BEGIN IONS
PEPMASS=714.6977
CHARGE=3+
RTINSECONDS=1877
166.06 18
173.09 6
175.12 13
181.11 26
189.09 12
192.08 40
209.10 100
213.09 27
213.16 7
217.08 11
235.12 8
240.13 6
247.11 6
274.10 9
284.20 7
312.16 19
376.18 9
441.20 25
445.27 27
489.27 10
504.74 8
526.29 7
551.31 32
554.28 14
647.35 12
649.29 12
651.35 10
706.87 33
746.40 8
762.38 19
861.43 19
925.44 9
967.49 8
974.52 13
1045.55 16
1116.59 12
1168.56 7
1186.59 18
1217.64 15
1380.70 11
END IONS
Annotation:
- y3, 376.18
- y4, 489.27
- y6, 746.40
- y7, 861.43
- y8, 974.52
- y9, 1045.55
- y10, 1116.59
- y11, 1217.64
- y12, 1380.70
- y17^2+, 967.49
- b2, 209.10
- b6, 649.29
- b7, 762.38
- b8, 925.44
- b11, 1168.56
- b9-H2O^2+, 504.74
- a2, 181.11
- internal-TA, 173.09
- internal-PD, 213.09
- internal-HP, 235.12
- internal-PDV, 312.16
- internal-PDVE, 441.20
- internal-PDVEL, 554.28
Best hit: AHPDVELYTAAIDEKLNDK, 99%
PTMs: none
Calculated monoisotopic mass: 2141.0641 Da
Explained intensity: 60%
Bond coverage: 11 of 18
Source protein: Uracil phosphoribosyltransferase (upp, B6EJU2)
Location: 172-190
Species: Aliivibrio salmonicida

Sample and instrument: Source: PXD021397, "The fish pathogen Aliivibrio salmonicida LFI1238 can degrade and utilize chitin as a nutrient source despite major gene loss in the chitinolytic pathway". The sample is from Aliivibrio salmonicida LFI1238. Sample conditions: strain: LFI1238; medium: minimal medium with 1% beta-chitin as sole carbon source; time: mid-exponential phase. The peptides result from digestion with trypsin. These are HCD spectra acquired on Q Exactive.